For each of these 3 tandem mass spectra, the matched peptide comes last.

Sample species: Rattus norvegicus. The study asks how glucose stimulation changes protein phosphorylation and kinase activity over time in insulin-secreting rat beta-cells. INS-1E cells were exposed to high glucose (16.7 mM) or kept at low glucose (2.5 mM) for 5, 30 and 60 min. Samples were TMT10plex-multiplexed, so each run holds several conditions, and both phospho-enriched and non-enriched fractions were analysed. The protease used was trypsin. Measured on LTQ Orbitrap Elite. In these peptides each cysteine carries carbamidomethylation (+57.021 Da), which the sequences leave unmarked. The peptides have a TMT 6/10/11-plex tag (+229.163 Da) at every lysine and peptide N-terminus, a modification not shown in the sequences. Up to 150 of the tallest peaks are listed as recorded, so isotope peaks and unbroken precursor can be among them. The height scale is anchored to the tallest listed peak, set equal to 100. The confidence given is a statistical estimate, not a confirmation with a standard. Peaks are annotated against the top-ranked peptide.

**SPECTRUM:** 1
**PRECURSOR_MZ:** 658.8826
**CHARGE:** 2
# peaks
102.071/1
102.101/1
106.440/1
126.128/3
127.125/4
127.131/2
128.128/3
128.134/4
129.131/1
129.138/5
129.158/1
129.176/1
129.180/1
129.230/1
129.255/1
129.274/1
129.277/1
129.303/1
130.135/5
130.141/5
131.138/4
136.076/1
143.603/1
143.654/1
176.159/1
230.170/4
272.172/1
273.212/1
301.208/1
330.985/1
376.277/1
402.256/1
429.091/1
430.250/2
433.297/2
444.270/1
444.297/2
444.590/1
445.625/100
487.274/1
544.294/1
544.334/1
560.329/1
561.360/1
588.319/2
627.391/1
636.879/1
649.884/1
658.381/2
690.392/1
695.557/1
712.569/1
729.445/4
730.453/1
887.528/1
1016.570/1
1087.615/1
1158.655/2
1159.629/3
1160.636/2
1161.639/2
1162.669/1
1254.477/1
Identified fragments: 376.277 [y1 +K]; 433.297 [y2 +G]; 561.360 [y3 +Q]; 729.445 [y5 +PA]; 887.528 [y7 +GT]; 1016.570 [y8 +E]; 301.208 [b1 +A]; 430.250 [b2 +E]; 487.274 [b3 +G]; 588.319 [b4 +T]; 544.334 [y3-17]; 273.212 [a1]; 402.256 [a2]; 560.329 [a4]; 649.884 [prec-18^2]; 230.170 [tag ion]; 126.128 [reporter]; 127.125 [reporter]; 127.131 [reporter]; 128.128 [reporter]; 128.134 [reporter]; 129.131 [reporter]; 129.138 [reporter]; 130.135 [reporter]; 130.141 [reporter]; 131.138 [reporter]; 730.453 [y5 M+1]
Top hit: AEGTPAQGK
Confidence: highly likely
Calculated mass: 1315.7502 Da
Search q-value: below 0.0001
Precursor neutral mass: 1315.751 Da

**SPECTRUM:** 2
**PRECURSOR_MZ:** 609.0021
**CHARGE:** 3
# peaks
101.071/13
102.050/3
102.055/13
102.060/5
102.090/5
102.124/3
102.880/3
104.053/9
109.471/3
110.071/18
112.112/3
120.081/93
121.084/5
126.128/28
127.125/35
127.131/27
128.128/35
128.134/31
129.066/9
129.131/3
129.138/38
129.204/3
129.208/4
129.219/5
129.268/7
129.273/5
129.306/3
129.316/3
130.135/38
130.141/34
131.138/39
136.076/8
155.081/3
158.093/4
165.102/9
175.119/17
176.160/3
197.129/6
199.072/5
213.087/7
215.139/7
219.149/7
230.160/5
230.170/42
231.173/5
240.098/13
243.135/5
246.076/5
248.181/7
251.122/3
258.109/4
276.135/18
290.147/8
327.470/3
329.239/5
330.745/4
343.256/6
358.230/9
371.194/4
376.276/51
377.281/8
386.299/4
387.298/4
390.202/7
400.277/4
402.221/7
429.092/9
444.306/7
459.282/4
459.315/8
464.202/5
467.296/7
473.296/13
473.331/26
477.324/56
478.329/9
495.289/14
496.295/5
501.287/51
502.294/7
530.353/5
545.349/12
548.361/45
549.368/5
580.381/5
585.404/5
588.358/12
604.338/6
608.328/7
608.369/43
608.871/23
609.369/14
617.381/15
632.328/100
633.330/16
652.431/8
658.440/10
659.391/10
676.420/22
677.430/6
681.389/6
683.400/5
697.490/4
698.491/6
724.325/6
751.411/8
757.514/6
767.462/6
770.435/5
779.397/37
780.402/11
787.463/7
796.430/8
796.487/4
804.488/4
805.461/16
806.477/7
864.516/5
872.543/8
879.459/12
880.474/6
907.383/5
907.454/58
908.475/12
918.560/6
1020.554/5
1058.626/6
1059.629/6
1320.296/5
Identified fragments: 376.276 [y1 +K]; 477.324 [y2 +T]; 548.361 [y3 +A]; 676.420 [y4 +Q]; 805.461 [y5 +E]; 402.221 [b2 +DG]; 501.287 [b3 +V]; 632.328 [b4 +M]; 779.397 [b5 +F]; 907.454 [b6 +Q]; 459.315 [y2-18]; 230.160 [y2-18^2]; 530.353 [y3-18]; 659.391 [y4-17]; 473.296 [a3]; 879.459 [a6]; 215.139 [internal IE-28]; 240.098 [internal EQ-18]; 243.135 [internal IE]; 258.109 [internal EQ]; 276.135 [internal FQ]; 371.194 [internal QIE]; 101.071 [imm. Q]; 102.055 [imm. E]; 104.053 [imm. M]; 120.081 [imm. F]; 230.170 [tag ion]; 126.128 [reporter]; 127.125 [reporter]; 127.131 [reporter]; 128.128 [reporter]; 128.134 [reporter]; 129.131 [reporter]; 129.138 [reporter]; 130.135 [reporter]; 130.141 [reporter]; 131.138 [reporter]; 121.084 [imm. F M+1]; 231.173 [tag ion M+1]; 377.281 [y1 M+1]; 478.329 [y2 M+1]; 502.294 [b3 M+1]; 549.368 [y3 M+1]; 633.330 [b4 M+1]; 677.430 [y4 M+1]; 780.402 [b5 M+1]
Top hit: DGVMFQIEQATK
Confidence: almost certain
Calculated mass: 1823.9857 Da
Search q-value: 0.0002
Precursor neutral mass: 1823.984 Da

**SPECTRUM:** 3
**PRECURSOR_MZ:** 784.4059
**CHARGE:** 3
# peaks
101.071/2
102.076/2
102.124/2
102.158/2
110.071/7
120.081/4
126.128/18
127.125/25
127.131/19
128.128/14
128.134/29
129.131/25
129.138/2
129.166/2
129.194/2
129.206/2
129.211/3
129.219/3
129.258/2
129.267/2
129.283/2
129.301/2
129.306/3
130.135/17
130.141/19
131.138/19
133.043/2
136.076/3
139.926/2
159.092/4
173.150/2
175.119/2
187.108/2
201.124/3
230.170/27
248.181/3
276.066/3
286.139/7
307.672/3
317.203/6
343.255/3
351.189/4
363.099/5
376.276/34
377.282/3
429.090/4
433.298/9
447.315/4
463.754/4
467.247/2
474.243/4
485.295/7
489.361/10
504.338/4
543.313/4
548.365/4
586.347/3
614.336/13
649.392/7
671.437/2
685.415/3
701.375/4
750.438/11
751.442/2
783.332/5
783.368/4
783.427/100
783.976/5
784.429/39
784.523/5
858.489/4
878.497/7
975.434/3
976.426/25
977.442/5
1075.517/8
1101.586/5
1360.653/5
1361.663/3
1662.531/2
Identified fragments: 376.276 [y1 +K]; 489.361 [y2 +I]; 649.392 [y3 +C]; 750.438 [y4 +T]; 878.497 [y5 +Q]; 317.203 [b1 +S]; 485.295 [b3 +PA]; 614.336 [b4 +E]; 976.426 [b7 +SCD]; 276.066 [internal CD]; 286.139 [internal LGD]; 363.099 [internal SCD]; 101.071 [imm. Q]; 133.043 [imm. C(cam)]; 230.170 [tag ion]; 126.128 [reporter]; 127.125 [reporter]; 127.131 [reporter]; 128.128 [reporter]; 128.134 [reporter]; 129.131 [reporter]; 129.138 [reporter]; 130.135 [reporter]; 130.141 [reporter]; 131.138 [reporter]; 377.282 [y1 M+1]; 751.442 [y4 M+1]
Top hit: SPAESCDVLGDIQTCIK
Confidence: almost certain
Calculated mass: 2350.1914 Da
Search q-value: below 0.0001
Precursor neutral mass: 2350.196 Da